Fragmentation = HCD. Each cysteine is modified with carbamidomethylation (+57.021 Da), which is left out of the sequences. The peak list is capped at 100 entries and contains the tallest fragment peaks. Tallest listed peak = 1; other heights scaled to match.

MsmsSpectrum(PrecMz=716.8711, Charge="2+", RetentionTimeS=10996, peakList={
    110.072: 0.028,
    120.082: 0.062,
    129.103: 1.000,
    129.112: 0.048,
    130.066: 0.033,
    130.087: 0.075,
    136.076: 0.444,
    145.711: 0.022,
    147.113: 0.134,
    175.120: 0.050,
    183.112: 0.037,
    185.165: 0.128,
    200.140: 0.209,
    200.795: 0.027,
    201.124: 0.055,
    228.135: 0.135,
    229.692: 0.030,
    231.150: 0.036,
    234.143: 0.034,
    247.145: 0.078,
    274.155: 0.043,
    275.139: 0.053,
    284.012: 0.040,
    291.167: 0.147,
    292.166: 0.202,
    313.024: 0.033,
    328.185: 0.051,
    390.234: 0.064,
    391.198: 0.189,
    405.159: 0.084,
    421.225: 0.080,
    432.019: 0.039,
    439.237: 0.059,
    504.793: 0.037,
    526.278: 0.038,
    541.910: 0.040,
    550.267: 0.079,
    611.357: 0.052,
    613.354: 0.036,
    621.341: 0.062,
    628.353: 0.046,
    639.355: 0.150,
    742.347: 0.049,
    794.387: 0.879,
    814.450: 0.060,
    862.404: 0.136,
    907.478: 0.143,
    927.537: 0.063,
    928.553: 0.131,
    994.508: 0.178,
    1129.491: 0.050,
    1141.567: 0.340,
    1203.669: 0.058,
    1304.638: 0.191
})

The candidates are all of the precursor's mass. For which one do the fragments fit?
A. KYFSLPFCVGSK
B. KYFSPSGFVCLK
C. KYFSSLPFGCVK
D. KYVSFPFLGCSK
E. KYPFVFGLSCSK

A, i.e. KYFSLPFCVGSK. Totals of matched b and y ions: 13 for A, 7 for B, 7 for C, 5 for D and 5 for E.

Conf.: confident, 99%
What each peak is:
- immonium F, 120.082
- y1-H2O+, 129.103
- y1-NH3+, 130.087
- immonium Y, 136.076
- y1+, 147.113
- int. SL-H2O, 183.112
- int. SL, 201.124
- y2+, 234.143
- b2-H2O+, 274.155
- b2-NH3+, 275.139
- y3+, 291.167
- b2+, 292.166
- y4+, 390.234
- int. PFC, 405.159
- b3-H2O+, 421.225
- b3+, 439.237
- y5+, 550.267
- a5+, 611.357
- b5-H2O+, 621.341
- b5+, 639.355
- y7+, 794.387
- y8+, 907.478
- y9+, 994.508
- y10+, 1141.567
- y11+, 1304.638